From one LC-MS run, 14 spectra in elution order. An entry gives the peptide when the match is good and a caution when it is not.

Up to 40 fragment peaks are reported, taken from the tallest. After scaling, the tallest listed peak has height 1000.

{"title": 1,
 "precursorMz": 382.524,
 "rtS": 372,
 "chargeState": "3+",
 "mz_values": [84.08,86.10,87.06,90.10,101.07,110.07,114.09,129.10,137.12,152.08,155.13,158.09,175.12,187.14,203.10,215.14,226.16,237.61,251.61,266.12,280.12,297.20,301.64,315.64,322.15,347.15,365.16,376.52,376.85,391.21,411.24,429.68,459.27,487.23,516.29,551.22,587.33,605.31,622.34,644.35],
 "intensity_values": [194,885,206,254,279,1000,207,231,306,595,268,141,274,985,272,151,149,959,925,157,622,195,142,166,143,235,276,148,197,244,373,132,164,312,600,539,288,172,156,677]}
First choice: (ac)-HNAHGAGNGLR
Probability: 99%
Competing matches: none in contention
Matched peaks: 110.07 is imm(H), 251.61 is b4^2, 86.10 is imm(L/I), 644.35 is y7, 280.12 is b5^2, 516.29 is y5, 152.08 is a1, 587.33 is y6, 365.16 is b3, 175.12 is y1, 391.21 is y8^2, 347.15 is b3-H2O, 87.06 is imm(N), 376.85 is precursor-H2O^3+i, 315.64 is b6^2, 459.27 is y4, 266.12 is a2, 376.52 is precursor-H2O^3, 158.09 is y1-NH3, 429.68 is b9^2

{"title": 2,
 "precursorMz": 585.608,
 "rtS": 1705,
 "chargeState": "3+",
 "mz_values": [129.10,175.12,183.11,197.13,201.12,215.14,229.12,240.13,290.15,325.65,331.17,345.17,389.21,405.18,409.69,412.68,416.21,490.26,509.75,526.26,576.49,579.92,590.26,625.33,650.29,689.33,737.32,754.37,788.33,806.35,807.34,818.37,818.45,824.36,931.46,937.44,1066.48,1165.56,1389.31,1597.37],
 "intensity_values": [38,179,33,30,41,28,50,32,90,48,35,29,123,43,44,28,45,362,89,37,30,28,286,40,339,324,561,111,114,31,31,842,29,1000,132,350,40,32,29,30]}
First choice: KEM(ox)GQVEISSC(cam)TVDR
Probability: 99%
Competing matches: none in contention
Matched peaks: 824.36 is y7, 818.37 is b7, 737.32 is y6, 490.26 is y4, 937.44 is y8, 650.29 is y5, 689.33 is b6, 590.26 is b5, 175.12 is y1, 931.46 is b8, 389.21 is y3, 754.37 is b7-CH4SO, 290.15 is y2, 509.75 is b9^2, 229.12 is int(VE), 325.65 is y5^2, 409.69 is b7^2, 405.18 is b3, 201.12 is int(IS), 1066.48 is y9, 625.33 is b6-CH4SO, 526.26 is b5-CH4SO, 183.11 is int(IS-H2O), 1165.56 is y10, 240.13 is b2-H2O, 806.35 is y7-H2O, 345.17 is b6^2, 412.68 is y7^2, 579.92 is precursor-NH3^3

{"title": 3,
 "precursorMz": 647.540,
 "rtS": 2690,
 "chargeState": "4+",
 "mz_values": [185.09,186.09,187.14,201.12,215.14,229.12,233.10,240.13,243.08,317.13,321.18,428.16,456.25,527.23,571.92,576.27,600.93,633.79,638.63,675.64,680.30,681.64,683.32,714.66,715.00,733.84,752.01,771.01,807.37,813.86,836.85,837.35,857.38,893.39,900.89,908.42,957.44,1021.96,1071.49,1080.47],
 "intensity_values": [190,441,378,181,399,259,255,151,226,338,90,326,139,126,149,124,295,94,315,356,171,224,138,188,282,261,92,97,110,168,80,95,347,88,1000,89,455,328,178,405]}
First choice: EMGQVEISSC(cam)TVDRDTVC(cam)GC(cam)RK
Probability: 99%
Competing matches: none in contention
Matched peaks: 900.89 is y15^2, 957.44 is y16^2, 186.09 is int(GQ), 857.38 is y14^2, 317.13 is int(MGQ), 1021.96 is y17^2, 428.16 is b4-H2O, 638.63 is y16^3, 600.93 is y15^3, 715.00 is y18^3+i, 733.84 is y12^2, 229.12 is int(VE), 233.10 is a2, 243.08 is b2-H2O, 681.64 is y17^3, 714.66 is y18^3, 201.12 is int(IS), 1071.49 is y18^2, 680.30 is y5, 813.86 is y13^2, 571.92 is y14^3, 683.32 is y11^2, 527.23 is b5-H2O, 576.27 is y9^2, 633.79 is y10^2

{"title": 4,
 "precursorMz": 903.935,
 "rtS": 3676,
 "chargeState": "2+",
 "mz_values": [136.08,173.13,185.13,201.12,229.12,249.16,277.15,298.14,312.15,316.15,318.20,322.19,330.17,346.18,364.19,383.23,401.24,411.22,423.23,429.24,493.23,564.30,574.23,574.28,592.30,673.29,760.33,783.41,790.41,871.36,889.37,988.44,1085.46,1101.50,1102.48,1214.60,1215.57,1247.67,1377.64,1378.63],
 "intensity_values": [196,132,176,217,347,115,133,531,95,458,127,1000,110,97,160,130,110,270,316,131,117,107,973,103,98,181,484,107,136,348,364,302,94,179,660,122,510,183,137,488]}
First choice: VESIYLNVESVC(cam)THR(cit)
Probability: 75%
Competing matches: VESIYLN(deam)VESVC(cam)THR [15%]
Matched peaks under the best match: 574.23 is y4, 1102.48 is y9, 298.14 is b3-H2O, 1215.57 is y10, 1378.63 is y11, 760.33 is y6, 316.15 is b3, 889.37 is y7, 871.36 is y7-H2O, 229.12 is b2, 988.44 is y8, 411.22 is b4-H2O, 201.12 is a2, 136.08 is imm(Y), 673.29 is y5, 277.15 is int(IY), 429.24 is b4, 249.16 is int(IY-CO), 330.17 is int(ESI), 564.30 is a5, 574.28 is b5-H2O, 592.30 is b5, 312.15 is int(ESI-H2O), 1085.46 is y9-NH3

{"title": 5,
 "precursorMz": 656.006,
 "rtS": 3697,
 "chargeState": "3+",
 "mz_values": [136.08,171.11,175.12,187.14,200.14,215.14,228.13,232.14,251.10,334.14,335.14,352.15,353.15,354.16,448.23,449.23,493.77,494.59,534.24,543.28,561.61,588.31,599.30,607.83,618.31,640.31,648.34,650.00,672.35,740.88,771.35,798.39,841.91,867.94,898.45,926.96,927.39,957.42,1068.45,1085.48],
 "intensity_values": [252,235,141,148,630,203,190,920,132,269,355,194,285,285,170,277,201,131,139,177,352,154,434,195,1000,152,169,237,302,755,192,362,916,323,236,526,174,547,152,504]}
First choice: LGLSDHEIDRLELQN(deam)GR
Probability: 99%
Competing matches: none in contention
Matched peaks: 618.31 is y16^3, 232.14 is y2, 841.91 is y14^2, 740.88 is y12^2, 926.96 is y16^2, 599.30 is y15^3, 798.39 is y13^2, 561.61 is y14^3, 867.94 is b15^2, 672.35 is y11^2, 650.00 is precursor-H2O^3, 898.45 is y15^2, 171.11 is b2, 493.77 is y8^2, 607.83 is y10^2, 588.31 is y5, 175.12 is y1

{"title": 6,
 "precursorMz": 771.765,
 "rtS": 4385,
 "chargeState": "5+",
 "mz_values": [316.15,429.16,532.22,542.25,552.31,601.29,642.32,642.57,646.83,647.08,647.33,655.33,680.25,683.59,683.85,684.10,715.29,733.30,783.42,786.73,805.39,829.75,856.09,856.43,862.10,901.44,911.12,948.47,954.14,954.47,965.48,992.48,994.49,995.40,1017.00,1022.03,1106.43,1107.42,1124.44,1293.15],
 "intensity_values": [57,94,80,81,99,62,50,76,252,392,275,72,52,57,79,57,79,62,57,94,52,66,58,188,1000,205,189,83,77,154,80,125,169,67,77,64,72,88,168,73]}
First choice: SIDDTSNFDEFPESDILKPTVATSNHPETDYKNK
Probability: 90%
Competing matches: none in contention
Matched peaks: 862.10 is y23^3, 901.44 is y16^2, 911.12 is y24^3, 994.49 is y8, 1124.44 is b10, 954.47 is y25^3+i, 992.48 is y26^3, 552.31 is y4, 786.73 is y21^3, 429.16 is int(PESD), 1107.42 is b10-NH3, 542.25 is int(PESDI), 532.22 is b5, 965.48 is y17^2, 715.29 is b7-H2O, 954.14 is y25^3, 655.33 is int(PESDIL), 1106.43 is b10-H2O, 995.40 is b9, 829.75 is y22^3, 1022.03 is y18^2, 601.29 is y16^3, 733.30 is b7, 316.15 is b3

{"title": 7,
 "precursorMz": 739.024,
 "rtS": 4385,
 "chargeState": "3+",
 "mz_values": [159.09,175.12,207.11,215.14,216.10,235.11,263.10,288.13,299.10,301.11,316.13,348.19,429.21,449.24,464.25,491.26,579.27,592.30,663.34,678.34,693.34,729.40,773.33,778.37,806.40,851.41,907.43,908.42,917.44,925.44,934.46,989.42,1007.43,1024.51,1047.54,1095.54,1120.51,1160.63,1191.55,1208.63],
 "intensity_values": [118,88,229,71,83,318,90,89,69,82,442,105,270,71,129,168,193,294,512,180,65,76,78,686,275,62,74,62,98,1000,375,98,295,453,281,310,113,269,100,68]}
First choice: AYLTEEN(deam)GQIAVFDATNTTR
Probability: 85%
Competing matches: AYLTEENGQ(deam)IAVFDATNTTR [10%]
Matched peaks under the best match: 925.44 is y8, 778.37 is y7, 663.34 is y6, 1024.51 is y9, 235.11 is b2, 1095.54 is y10, 1007.43 is b9, 592.30 is y5, 207.11 is a2, 491.26 is y4, 1120.51 is b10, 348.19 is b3, 1191.55 is b11, 989.42 is b9-H2O, 263.10 is int(FD), 175.12 is y1, 301.11 is int(N(deam)GQ), 907.43 is y8-H2O, 449.24 is b4, 215.14 is int(LT), 1208.63 is y11, 908.42 is y8-NH3

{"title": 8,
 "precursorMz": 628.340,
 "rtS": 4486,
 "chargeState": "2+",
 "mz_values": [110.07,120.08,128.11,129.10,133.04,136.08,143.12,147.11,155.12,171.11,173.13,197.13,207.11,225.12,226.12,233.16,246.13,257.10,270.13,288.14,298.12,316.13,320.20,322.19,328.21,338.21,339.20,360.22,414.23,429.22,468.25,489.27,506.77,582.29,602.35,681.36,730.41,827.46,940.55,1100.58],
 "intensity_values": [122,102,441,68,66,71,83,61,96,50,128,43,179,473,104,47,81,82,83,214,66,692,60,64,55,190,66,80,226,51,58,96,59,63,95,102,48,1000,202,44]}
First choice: (ac)-LC(cam)LPQIENVK
Probability: 99%
Competing matches: none in contention
Matched peaks: 827.46 is y7, 316.13 is b2, 128.11 is a1, 414.23 is y7^2, 288.14 is a2, 940.55 is y8, 226.12 is int(PQ), 681.36 is int(PQIENV), 489.27 is y4, 602.35 is y5, 360.22 is y3, 129.10 is y1-H2O, 339.20 is int(LPQ), 133.04 is imm(C(cam)), 298.12 is b2-H2O, 582.29 is int(PQIEN), 147.11 is y1, 468.25 is int(PQIE), 429.22 is b3, 730.41 is y6, 1100.58 is y9

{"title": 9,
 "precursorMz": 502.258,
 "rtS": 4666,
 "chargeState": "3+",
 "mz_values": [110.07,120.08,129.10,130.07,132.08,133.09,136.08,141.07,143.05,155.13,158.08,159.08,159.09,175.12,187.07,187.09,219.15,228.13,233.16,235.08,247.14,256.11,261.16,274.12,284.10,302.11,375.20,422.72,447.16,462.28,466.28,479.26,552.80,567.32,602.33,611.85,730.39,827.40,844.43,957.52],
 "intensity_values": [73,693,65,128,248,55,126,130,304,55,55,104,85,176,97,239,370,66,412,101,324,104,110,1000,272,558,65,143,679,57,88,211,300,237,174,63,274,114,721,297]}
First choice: DWVFINYTYKR
Probability: 50%
Competing matches: DWVFLNYTYKR [50%]
Matched peaks under the best match: 274.12 is a2, 844.43 is y6, 120.08 is imm(F), 302.11 is b2, 233.16 is int(FI-CO), 219.15 is int(VF-CO), 247.14 is int(VF), 552.80 is y8^2, 957.52 is y7, 730.39 is y5, 284.10 is b2-H2O, 567.32 is y4, 479.26 is y7^2, 175.12 is y1, 602.33 is y9^2, 422.72 is y6^2, 136.08 is imm(Y), 827.40 is y6-NH3, 261.16 is int(FI), 466.28 is y3, 159.09 is imm(W), 228.13 is int(IN), 375.20 is int(FIN)

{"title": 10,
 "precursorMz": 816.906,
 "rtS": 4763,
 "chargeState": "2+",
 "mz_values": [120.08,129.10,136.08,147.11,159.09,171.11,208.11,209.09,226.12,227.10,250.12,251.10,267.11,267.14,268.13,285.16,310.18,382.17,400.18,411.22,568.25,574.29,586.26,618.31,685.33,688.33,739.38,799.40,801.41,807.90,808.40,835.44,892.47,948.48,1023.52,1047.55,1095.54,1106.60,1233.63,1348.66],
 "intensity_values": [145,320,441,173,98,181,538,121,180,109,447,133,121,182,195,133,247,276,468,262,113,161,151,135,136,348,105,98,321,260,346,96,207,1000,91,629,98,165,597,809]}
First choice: (ac)-NKDWVFINYTYK
Probability: 99%
Competing matches: none in contention
Matched peaks: 948.48 is y7, 1348.66 is y10, 1047.55 is y8, 1233.63 is y9, 400.18 is b3, 136.08 is imm(Y), 688.33 is y5, 808.40 is precursor-NH3^2, 801.41 is y6, 129.10 is y1-H2O, 382.17 is b3-H2O, 411.22 is y3, 807.90 is precursor-H2O^2, 310.18 is y2, 268.13 is b2-NH3, 267.14 is b2-H2O, 147.11 is y1, 574.29 is y4, 586.26 is b4, 120.08 is imm(F), 685.33 is b5, 285.16 is b2, 568.25 is b4-H2O, 159.09 is imm(W)

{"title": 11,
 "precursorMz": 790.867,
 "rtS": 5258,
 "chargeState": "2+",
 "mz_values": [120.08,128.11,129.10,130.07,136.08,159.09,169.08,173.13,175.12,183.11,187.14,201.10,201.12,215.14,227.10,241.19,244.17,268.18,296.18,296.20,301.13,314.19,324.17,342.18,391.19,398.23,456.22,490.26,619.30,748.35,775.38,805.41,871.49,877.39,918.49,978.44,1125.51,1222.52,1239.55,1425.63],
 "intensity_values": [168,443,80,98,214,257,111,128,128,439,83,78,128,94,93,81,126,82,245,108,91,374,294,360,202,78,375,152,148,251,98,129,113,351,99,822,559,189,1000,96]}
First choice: (ac)-LWNFTEEEVSER
Probability: 99%
Competing matches: none in contention
Matched peaks: 1239.55 is y10, 978.44 is y8, 1125.51 is y9, 128.11 is a1, 456.22 is b3, 314.19 is a2, 342.18 is b2, 877.39 is y7, 324.17 is b2-H2O, 159.09 is imm(W), 748.35 is y6, 391.19 is y3, 1222.52 is y10-NH3, 120.08 is imm(F), 490.26 is y4, 619.30 is y5, 175.12 is y1, 1425.63 is y11, 301.13 is int(WN)

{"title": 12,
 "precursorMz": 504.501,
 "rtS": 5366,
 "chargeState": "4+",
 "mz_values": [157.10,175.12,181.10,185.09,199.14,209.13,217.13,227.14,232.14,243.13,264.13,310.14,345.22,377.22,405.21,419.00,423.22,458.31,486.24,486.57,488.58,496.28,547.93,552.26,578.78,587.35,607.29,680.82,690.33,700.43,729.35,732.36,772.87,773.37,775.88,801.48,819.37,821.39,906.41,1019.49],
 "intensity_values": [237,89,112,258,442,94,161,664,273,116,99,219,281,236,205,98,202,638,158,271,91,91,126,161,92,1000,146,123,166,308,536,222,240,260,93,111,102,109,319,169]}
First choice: (ac)-LAFPSPFGHLSEGFSHSR
Probability: 99%
Competing matches: none in contention
Matched peaks: 227.14 is b2, 729.35 is y13^2, 199.14 is a2, 906.41 is y8, 486.57 is y13^3, 773.37 is y14^2+i, 185.09 is int(PS), 772.87 is y14^2, 157.10 is int(PS-CO), 1019.49 is y9, 690.33 is y6, 486.24 is y4, 607.29 is y11^2, 547.93 is y15^3, 680.82 is y12^2, 821.39 is y15^2, 819.37 is y7, 209.13 is b2-H2O, 578.78 is y10^2, 175.12 is y1

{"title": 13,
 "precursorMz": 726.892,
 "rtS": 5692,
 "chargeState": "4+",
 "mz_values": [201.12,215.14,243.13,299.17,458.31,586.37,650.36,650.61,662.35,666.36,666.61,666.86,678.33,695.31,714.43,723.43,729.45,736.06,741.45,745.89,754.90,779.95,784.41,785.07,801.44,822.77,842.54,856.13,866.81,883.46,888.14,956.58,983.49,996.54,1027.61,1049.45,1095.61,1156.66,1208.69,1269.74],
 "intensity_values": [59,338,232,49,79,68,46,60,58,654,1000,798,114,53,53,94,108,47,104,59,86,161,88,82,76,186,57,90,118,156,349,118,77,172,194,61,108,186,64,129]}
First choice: LEPVIM(ox)ELERQENVLVIC(cam)HQAVLR
Probability: 90%
Competing matches: none in contention
Matched peaks: 666.61 is y22^4+i, 666.86 is y22^4+2i, 666.36 is y22^4, 888.14 is y22^3, 215.14 is a2, 243.13 is b2, 822.77 is y20^3, 996.54 is y8, 883.46 is y7, 1095.61 is y9, 723.43 is y6, 785.07 is y19^3, 458.31 is y4, 586.37 is y5, 1208.69 is y10, 299.17 is int(QAV), 736.06 is y18^3

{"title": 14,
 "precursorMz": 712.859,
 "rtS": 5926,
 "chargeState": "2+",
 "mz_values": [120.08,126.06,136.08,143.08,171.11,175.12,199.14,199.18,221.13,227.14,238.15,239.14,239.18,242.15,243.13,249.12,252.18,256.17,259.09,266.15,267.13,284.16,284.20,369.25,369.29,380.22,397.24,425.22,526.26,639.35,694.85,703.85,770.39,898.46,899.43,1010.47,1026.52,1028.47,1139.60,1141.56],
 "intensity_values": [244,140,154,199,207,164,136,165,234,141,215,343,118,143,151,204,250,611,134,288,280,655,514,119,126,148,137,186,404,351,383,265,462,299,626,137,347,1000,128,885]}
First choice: (ac)-QLLEEMLTSYR
Probability: 99%
Competing matches: none in contention
Matched peaks: 1028.47 is y8, 1141.56 is y9, 284.16 is b2, 899.43 is y7, 256.17 is a2, 770.39 is y6, 526.26 is y4, 639.35 is y5, 266.15 is b2-H2O, 267.13 is b2-NH3, 703.85 is precursor-H2O^2, 143.08 is a1, 425.22 is y3, 175.12 is y1, 136.08 is imm(Y), 243.13 is int(LE), 380.22 is b3-NH3, 397.24 is b3, 259.09 is int(EE), 369.25 is a3

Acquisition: Species sampled: Homo sapiens. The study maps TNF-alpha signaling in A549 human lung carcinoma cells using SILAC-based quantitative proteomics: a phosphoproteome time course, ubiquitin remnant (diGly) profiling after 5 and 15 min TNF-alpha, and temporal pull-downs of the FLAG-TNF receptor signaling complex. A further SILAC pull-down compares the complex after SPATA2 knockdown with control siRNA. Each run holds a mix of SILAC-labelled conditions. Experimental condition: strain: A549; material: cells; treatment: TNF-alpha; extract: FLAG-TNF receptor complex pull-down, in-gel digestion; method: SILAC labelling; fraction: 6. Digestion enzyme: trypsin. Frag. method: HCD.